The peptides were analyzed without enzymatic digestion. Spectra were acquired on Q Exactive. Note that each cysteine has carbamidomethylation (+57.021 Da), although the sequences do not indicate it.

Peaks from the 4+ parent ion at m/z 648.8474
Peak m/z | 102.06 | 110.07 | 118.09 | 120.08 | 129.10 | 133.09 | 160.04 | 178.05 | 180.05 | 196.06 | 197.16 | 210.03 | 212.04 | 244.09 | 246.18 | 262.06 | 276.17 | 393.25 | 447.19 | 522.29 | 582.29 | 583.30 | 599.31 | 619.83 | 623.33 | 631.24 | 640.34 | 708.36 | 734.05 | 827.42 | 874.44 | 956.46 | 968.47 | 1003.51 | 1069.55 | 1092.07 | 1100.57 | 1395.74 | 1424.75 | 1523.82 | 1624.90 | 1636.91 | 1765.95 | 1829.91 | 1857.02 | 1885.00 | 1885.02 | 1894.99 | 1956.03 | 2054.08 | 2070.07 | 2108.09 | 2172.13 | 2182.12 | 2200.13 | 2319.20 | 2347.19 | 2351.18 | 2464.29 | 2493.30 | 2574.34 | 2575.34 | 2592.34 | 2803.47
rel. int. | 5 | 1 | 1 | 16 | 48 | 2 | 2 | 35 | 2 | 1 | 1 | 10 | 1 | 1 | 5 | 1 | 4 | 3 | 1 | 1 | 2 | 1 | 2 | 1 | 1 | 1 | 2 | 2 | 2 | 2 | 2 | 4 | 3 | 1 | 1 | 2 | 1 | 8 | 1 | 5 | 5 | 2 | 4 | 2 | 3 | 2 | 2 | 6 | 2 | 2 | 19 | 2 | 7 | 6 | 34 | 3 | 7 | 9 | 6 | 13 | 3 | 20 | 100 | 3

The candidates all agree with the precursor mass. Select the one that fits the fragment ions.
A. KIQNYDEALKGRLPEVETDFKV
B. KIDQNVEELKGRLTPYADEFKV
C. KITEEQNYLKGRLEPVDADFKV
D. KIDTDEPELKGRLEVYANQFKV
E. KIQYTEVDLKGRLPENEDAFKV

B, peptide KIDQNVEELKGRLTPYADEFKV.

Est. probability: 99%
Fragment ions: b19 = 2200.13, F immonium = 120.08, y20 = 2351.18, y12 = 1395.74, a19 = 2172.13, b20 = 2347.19, b19-H2O = 2182.12, y16 = 1894.99, y21 = 2464.29, y2 = 246.18, E immonium = 102.06, b14 = 1624.90, b8 = 956.46, y15 = 1765.95, y8 = 968.47, a16 = 1857.02, a20 = 2319.20, y3 = 393.25, b18-NH3 = 2054.08, b5 = 599.31, b16 = 1885.02, y14 = 1636.91, b5-NH3 = 582.29, y18 = 2108.09, b17 = 1956.03, b7 = 827.42, y6 = 708.36, b19-NH3^2 = 1092.07, b19^3 = 734.05, y10-NH3^2 = 583.30, b9 = 1069.55, y1 = 118.09, PYAD internal = 447.19, y4 = 522.29, b19^2 = 1100.57